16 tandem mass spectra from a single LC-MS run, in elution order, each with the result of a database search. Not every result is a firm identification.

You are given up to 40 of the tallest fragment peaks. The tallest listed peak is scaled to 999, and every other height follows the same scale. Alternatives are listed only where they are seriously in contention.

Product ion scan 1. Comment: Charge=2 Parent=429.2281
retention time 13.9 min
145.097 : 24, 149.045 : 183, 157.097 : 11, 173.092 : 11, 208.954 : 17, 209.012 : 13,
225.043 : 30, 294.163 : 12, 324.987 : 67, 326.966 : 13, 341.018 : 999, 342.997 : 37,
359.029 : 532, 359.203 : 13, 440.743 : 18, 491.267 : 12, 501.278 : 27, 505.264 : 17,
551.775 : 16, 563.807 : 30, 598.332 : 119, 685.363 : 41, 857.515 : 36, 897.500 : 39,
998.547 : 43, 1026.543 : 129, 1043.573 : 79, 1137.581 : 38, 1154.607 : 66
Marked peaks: {"359.203": "y3", "501.278": "y5", "598.332": "y6", "685.363": "y7", "173.092": "b2", "145.097": "a2"}
Likeliest peptide: TASPAAPSR [0.90]
Elemental formula: C35H60N12O13 | Calculated monoisotopic mass: 856.4403 Da | Backbone bonds with an ion: 4 of 8 | From protein: Regulator of G-protein signaling 19 (RGS19, P49795) | Position in protein: 28-36 | Residues whose order the peaks leave open: T1-A2, P7-R9

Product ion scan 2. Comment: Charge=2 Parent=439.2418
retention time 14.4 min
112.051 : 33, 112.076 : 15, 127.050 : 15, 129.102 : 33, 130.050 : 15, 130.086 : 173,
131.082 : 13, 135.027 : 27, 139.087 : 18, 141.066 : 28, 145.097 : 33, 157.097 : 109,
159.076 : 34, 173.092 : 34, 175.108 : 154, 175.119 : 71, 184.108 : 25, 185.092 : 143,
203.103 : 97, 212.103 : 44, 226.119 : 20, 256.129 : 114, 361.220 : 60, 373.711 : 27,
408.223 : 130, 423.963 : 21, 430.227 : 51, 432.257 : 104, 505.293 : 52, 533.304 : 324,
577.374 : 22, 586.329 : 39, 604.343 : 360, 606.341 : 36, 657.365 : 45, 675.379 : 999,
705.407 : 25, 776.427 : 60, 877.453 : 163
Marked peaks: {"175.119": "y1", "361.220": "y3", "432.257": "y4", "533.304": "y5", "604.343": "y6", "675.379": "y7", "776.427": "y8", "203.103": "b2", "586.329": "y6-18", "657.365": "y7-18", "185.092": "b2-18", "256.129": "b3-18", "175.108": "a2", "131.082": "int AS-28", "141.066": "int AS-18", "145.097": "int TA-28", "159.076": "int AS", "173.092": "int TA"}
Likeliest peptide: TTAATASVR [0.99]
Elemental formula: C35H64N12O14 | Calculated monoisotopic mass: 876.4665 Da | Backbone bonds with an ion: 7 of 8 | From protein: Interleukin-18-binding protein (IL18BP, O95998) | Position in protein: 37-45 | Residues whose order the peaks leave open: S7-V8

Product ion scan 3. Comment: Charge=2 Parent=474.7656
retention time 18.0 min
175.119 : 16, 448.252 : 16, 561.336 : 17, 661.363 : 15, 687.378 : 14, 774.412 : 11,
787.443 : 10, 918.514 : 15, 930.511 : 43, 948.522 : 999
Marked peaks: {"175.119": "y1", "448.252": "y4", "561.336": "y5", "687.378": "b7", "774.412": "b8", "787.443": "y7-17", "948.522": "p"}
Likeliest peptide: SGSRISVSR [0.90]
Elemental formula: C37H69N15O14 | Calculated monoisotopic mass: 947.5148 Da | Backbone bonds with an ion: 4 of 8 | From protein: Keratin, type I cytoskeletal 18 (KRT18, P05783) | Position in protein: 42-50 | Residues whose order the peaks leave open: S1-R4, S6-V7

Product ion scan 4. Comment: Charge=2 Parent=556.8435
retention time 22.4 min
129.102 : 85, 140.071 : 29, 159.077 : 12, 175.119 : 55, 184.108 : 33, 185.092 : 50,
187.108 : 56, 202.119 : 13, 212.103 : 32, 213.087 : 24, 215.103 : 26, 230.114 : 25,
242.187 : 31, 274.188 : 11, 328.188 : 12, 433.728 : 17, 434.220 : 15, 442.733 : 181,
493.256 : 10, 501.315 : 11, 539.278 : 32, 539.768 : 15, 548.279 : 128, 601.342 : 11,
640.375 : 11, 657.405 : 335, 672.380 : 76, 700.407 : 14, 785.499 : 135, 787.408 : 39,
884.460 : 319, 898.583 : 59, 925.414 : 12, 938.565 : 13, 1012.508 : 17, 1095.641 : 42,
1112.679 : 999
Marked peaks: {"175.119": "y1", "657.405": "y6", "785.499": "y7", "898.583": "y8", "215.103": "b2", "328.188": "b3", "938.565": "b9", "640.375": "y6-17", "187.108": "a2", "1112.679": "p"}
Likeliest peptide: DVIKPGTVKR [0.90]
Elemental formula: C49H89N15O14 | Calculated monoisotopic mass: 1111.6713 Da | Backbone bonds with an ion: 4 of 9 | From protein: DnaJ homolog subfamily B member 5 (DNAJB5, O75953) | Position in protein: 294-303 | Residues whose order the peaks leave open: D1-V2, P5-K9
Probably mixed in: QTPDGNQVVR, charge 2, m/z 557.29; its peaks: b2 230.114, y2 274.188, y4 501.315, y6 672.380, y7 787.408, y8 884.460

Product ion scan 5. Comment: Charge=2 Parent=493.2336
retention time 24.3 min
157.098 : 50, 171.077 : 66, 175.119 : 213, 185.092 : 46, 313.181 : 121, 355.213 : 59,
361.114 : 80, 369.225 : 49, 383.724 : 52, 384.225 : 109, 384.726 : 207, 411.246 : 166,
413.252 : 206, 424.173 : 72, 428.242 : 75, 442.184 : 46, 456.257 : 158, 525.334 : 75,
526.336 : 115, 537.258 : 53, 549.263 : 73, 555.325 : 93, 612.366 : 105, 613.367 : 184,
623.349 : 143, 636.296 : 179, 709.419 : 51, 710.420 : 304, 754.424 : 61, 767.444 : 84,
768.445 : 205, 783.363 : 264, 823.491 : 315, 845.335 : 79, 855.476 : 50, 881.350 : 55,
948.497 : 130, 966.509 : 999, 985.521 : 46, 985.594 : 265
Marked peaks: {"175.119": "y1", "549.263": "y5", "636.296": "y6", "783.363": "y7", "185.092": "b2-18"}
Likeliest peptide: TTFSAESSR [0.90]
Elemental formula: C40H64N12O17 | Calculated monoisotopic mass: 984.4512 Da | Backbone bonds with an ion: 4 of 8 | From protein: Dedicator of cytokinesis protein 7 (DOCK7, Q96N67) | Position in protein: 1318-1326 | Residues whose order the peaks leave open: A5-S8
Probably mixed in: ETAQVSPPR, charge 2, m/z 492.76; its peaks: y3 369.225, y4 456.257, y5 555.325, y7 754.424

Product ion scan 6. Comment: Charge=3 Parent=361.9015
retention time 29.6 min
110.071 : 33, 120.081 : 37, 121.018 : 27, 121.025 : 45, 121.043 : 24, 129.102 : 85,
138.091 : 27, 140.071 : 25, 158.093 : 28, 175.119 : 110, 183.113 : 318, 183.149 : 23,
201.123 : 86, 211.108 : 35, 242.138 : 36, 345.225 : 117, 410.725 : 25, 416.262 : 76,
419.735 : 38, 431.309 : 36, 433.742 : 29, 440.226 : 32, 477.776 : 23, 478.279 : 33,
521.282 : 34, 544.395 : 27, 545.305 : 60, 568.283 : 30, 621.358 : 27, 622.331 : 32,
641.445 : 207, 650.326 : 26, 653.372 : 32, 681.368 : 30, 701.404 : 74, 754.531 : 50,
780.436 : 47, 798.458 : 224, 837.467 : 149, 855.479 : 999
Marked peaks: {"175.119": "y1", "431.309": "y3", "544.395": "y4", "641.445": "y5", "754.531": "y6", "158.093": "y1-17"}
Likeliest peptide: ETVLPIKKR [0.90]
Elemental formula: C49H90N14O13 | Calculated monoisotopic mass: 1082.6812 Da | Backbone bonds with an ion: 5 of 8 | From protein: Methyl-CpG-binding protein 2 (MECP2, P51608) | Position in protein: 298-306 | Residues whose order the peaks leave open: E1-V3

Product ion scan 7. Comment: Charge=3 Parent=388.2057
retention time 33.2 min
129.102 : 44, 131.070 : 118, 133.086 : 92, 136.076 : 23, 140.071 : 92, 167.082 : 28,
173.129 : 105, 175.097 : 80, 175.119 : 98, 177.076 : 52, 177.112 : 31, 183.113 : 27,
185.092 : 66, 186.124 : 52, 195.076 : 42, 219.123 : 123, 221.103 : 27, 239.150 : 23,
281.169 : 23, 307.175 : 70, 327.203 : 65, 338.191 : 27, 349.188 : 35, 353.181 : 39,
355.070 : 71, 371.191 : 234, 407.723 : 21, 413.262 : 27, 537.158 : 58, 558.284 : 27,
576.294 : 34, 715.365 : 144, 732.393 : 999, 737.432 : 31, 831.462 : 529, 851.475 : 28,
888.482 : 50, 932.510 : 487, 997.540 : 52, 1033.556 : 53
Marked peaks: {"175.119": "y1", "281.169": "y4^2+", "338.191": "y5^2+", "732.393": "y6", "831.462": "y7", "932.510": "y8", "1033.556": "y9", "413.262": "y3-17", "715.365": "y6-17", "407.723": "y7-17^2+"}
Likeliest peptide: ETTVGNMVRR [0.99]
Elemental formula: C46H83N17O16S | Calculated monoisotopic mass: 1161.5924 Da | Backbone bonds with an ion: 7 of 9 | From protein: Translation initiation factor eIF2B subunit beta (EIF2B2, P49770) | Position in protein: 75-84 | Residues whose order the peaks leave open: M7-R9

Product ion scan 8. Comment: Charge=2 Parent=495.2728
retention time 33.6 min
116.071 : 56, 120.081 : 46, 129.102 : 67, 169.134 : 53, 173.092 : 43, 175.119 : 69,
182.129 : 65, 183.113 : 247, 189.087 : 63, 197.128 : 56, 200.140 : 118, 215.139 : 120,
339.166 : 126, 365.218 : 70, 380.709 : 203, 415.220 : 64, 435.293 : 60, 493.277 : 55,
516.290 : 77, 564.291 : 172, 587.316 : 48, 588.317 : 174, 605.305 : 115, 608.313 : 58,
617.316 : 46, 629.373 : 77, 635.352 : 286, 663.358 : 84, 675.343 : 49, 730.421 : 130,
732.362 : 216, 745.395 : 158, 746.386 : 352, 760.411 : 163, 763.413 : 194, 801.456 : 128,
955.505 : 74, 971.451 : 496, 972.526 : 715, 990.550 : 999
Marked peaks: {"175.119": "y1", "516.290": "y5", "629.373": "y6", "730.421": "y7", "801.456": "y8", "189.087": "b2"}
Likeliest peptide: TSATINGGLR [0.90]
Elemental formula: C40H72N14O15 | Calculated monoisotopic mass: 988.5302 Da | Backbone bonds with an ion: 5 of 9 | From protein: Villin-like protein (VILL, O15195) | Position in protein: 788-797 | Residues whose order the peaks leave open: T1-S2, N6-L9

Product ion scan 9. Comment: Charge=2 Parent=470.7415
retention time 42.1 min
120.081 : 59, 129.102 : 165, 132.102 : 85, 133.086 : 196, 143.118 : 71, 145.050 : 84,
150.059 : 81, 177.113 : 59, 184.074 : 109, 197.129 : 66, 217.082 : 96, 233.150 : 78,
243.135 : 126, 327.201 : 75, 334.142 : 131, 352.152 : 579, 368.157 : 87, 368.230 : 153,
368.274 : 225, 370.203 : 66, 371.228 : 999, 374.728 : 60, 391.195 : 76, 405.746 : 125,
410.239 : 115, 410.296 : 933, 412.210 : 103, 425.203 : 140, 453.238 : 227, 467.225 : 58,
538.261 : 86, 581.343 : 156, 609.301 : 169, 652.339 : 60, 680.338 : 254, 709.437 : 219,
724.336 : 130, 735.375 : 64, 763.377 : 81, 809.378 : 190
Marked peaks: {"132.102": "y1", "368.157": "b3", "467.225": "b4", "538.261": "b5", "609.301": "b6", "680.338": "b7", "809.378": "b8", "243.135": "y2-18", "652.339": "a7"}
Likeliest peptide: TEHVAAAEL [0.99]
Elemental formula: C40H65N11O15 | Calculated monoisotopic mass: 939.4662 Da | Backbone bonds with an ion: 6 of 8 | From protein: 5-hydroxymethyl-dUMP N-hydrolase (DNPH1, O43598) | Position in protein: 54-62 | Residues whose order the peaks leave open: T1-H3

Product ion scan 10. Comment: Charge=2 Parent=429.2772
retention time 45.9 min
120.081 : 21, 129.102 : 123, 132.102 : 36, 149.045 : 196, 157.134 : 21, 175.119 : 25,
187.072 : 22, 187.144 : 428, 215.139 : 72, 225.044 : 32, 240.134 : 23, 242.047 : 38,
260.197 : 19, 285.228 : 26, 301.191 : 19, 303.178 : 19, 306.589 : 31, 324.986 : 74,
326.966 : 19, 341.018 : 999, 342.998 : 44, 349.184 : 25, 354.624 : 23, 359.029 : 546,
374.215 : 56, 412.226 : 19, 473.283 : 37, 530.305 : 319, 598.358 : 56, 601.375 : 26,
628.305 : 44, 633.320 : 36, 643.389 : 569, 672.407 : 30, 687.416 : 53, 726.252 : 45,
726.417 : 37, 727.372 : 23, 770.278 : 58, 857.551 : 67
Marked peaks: {"132.102": "y1", "260.197": "y2", "598.358": "b5", "240.134": "b2-18", "857.551": "p"}
Likeliest peptide: KELLNKL [0.30]; KEVGAIKL [0.20]; KAGEVLKI [0.05]
Another sequence also explains some of the peaks.

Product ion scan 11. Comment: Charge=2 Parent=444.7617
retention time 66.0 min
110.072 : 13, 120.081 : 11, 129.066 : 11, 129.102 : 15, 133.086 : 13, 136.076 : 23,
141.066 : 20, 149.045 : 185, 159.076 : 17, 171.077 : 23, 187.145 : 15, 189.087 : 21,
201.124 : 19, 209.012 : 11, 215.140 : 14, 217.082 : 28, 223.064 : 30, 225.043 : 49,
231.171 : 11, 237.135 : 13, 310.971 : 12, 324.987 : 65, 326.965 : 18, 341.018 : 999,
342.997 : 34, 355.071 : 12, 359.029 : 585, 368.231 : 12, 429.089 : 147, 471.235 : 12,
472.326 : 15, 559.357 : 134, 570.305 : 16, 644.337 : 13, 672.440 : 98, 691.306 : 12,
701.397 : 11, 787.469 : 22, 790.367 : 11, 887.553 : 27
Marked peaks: {"472.326": "y4", "559.357": "y5", "672.440": "y6", "787.469": "y7", "217.082": "b2", "644.337": "b6", "189.087": "a2"}
Likeliest peptide: TDISARIL [0.90]
Elemental formula: C38H69N11O13 | Calculated monoisotopic mass: 887.5076 Da | Backbone bonds with an ion: 5 of 7 | From protein: DNA damage-binding protein 1 (DDB1, Q16531) | Position in protein: 562-569 | Residues whose order the peaks leave open: A5-R6

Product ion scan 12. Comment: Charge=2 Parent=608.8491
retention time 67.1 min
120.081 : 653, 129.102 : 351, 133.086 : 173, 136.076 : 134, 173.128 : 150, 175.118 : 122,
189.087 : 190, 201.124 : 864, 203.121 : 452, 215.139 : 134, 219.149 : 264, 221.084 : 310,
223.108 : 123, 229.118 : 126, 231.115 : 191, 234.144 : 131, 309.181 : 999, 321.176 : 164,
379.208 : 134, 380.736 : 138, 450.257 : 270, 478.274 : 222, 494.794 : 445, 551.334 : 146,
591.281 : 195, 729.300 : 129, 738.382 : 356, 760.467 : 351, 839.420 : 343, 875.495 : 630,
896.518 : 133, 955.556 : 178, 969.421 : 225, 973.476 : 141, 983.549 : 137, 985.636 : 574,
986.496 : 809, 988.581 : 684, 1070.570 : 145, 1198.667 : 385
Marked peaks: {"234.144": "y2", "321.176": "y3", "760.467": "y7", "380.736": "y7^2+", "875.495": "y8", "988.581": "y9", "494.794": "y9^2+", "551.334": "y10^2+", "229.118": "b2", "896.518": "b8", "983.549": "b9", "129.102": "y1-18", "201.124": "a2", "955.556": "a9"}
Likeliest peptide: DIIDGRILSSK [0.99]
Elemental formula: C52H93N15O18 | Calculated monoisotopic mass: 1215.6823 Da | Backbone bonds with an ion: 6 of 10 | From protein: Tensin-3 (TNS3, Q68CZ2) | Position in protein: 828-838 | Residues whose order the peaks leave open: G5-L8, S10-K11

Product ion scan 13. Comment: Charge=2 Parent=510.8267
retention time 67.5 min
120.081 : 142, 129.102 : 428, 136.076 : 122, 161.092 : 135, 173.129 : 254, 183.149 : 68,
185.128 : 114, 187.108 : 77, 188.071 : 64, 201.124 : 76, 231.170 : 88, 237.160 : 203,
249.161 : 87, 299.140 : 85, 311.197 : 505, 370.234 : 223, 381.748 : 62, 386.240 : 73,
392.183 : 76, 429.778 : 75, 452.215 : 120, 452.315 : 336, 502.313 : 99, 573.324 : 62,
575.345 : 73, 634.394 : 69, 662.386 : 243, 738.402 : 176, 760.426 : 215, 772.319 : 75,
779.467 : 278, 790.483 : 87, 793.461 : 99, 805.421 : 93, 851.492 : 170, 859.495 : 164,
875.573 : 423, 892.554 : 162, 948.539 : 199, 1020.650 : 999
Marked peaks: {"231.170": "y2", "779.467": "y7", "892.554": "y8", "386.240": "b4", "790.483": "b7", "249.161": "b5-17^2+", "502.313": "p-17^2+", "1020.650": "p", "136.076": "imm(Y)"}
Likeliest peptide: KLSGKLYLV [0.85]; KLYEKKLV [0.05]
Another sequence also explains some of the peaks.
Elemental formula: C49H85N11O12 | Calculated monoisotopic mass: 1019.6379 Da | Backbone bonds with an ion: 4 of 8 | Residues whose order the peaks leave open: S3-G4, K5-Y7, L8-V9

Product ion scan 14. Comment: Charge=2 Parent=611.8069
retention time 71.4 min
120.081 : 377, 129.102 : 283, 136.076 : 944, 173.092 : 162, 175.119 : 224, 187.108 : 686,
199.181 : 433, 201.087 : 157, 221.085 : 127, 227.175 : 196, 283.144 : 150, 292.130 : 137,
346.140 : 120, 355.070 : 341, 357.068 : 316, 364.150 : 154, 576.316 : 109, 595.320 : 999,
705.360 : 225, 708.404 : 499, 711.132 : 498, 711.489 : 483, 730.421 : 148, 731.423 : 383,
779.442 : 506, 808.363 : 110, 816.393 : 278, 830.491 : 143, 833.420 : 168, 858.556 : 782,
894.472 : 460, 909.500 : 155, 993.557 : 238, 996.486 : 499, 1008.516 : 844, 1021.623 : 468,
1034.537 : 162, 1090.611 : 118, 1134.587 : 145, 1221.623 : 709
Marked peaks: {"175.119": "y1", "595.320": "y5", "708.404": "y6", "779.442": "y7", "894.472": "y8", "1008.516": "y9", "187.108": "a2", "136.076": "imm(Y)"}
Likeliest peptide: DVNDALGYVTR [0.99]
Elemental formula: C52H83N15O19 | Calculated monoisotopic mass: 1221.5990 Da | Backbone bonds with an ion: 6 of 10 | From protein: Collagen alpha-1(VI) chain (COL6A1, P12109) | Position in protein: 915-925 | Residues whose order the peaks leave open: D1-V2, G7-T10
Probably mixed in: LLYQEGAKMAV, charge 2, m/z 611.83; its peaks: b2 227.175, y6 576.316, y7 705.360, y8 833.420, y9 996.486, b9 1034.537

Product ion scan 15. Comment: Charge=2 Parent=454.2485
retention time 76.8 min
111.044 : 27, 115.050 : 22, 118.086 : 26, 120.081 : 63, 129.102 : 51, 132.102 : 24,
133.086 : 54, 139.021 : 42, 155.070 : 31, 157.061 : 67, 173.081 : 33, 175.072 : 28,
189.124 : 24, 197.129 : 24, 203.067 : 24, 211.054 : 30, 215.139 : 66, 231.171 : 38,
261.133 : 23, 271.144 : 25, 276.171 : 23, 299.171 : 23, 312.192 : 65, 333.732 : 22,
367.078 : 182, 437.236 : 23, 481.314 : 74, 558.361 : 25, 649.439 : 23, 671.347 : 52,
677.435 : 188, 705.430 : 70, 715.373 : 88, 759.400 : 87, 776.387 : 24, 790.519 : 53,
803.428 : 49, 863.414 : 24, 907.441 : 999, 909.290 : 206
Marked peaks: {"132.102": "y1", "189.124": "y2", "558.361": "y5", "705.430": "y6", "203.067": "b2", "776.387": "b7", "299.171": "y3-18", "803.428": "y7-17", "175.072": "a2", "120.081": "imm(F)"}
Likeliest peptide: SDFKIQGL [0.90]
Elemental formula: C41H66N10O13 | Calculated monoisotopic mass: 906.4811 Da | Backbone bonds with an ion: 4 of 7 | From protein: Paxillin (PXN, P49023) | Position in protein: 274-281 | Residues whose order the peaks leave open: S1-D2, K4-Q6

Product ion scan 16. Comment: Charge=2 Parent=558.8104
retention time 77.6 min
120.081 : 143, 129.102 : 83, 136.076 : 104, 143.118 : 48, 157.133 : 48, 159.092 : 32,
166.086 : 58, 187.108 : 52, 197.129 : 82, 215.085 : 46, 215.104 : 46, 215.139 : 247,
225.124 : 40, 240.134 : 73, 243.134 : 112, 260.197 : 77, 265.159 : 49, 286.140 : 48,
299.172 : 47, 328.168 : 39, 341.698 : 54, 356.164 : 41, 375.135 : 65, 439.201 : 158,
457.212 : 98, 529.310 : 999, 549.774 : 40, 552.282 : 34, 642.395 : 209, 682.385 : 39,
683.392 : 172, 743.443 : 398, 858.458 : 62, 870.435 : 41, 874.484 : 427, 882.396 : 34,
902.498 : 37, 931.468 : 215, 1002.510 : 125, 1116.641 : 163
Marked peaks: {"529.310": "y5", "265.159": "y5^2+", "642.395": "y6", "743.443": "y7", "874.484": "y8", "243.134": "b2", "225.124": "b2-18", "356.164": "b3-18", "457.212": "b4-18", "215.139": "a2"}
Likeliest peptide: ELMTLPGVTR [0.90]
Elemental formula: C48H85N13O15S | Calculated monoisotopic mass: 1115.6009 Da | Backbone bonds with an ion: 4 of 9 | From protein: Endonuclease/exonuclease/phosphatase family domain-containing protein 1 (EEPD1, Q7L9B9) | Position in protein: 49-58 | Residues whose order the peaks leave open: E1-L2, P6-R10

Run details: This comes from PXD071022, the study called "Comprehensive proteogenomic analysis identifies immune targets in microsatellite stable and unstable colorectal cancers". The analysed material came from Homo sapiens. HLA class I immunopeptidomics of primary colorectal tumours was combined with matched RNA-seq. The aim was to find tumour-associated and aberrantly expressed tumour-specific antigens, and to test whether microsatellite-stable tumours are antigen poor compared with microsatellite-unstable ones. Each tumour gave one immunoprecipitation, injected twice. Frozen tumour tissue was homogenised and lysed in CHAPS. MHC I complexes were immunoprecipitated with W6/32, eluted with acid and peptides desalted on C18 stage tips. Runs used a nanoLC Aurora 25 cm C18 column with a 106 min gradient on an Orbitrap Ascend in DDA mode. Experimental condition: material: primary tumor tissue (colon); clinical group: colorectal adenocarcinoma; extract: HLA class I peptides (W6/32 immunoprecipitation). A protease was not used on the sample before the peptides were measured. MS used: Orbitrap Ascend.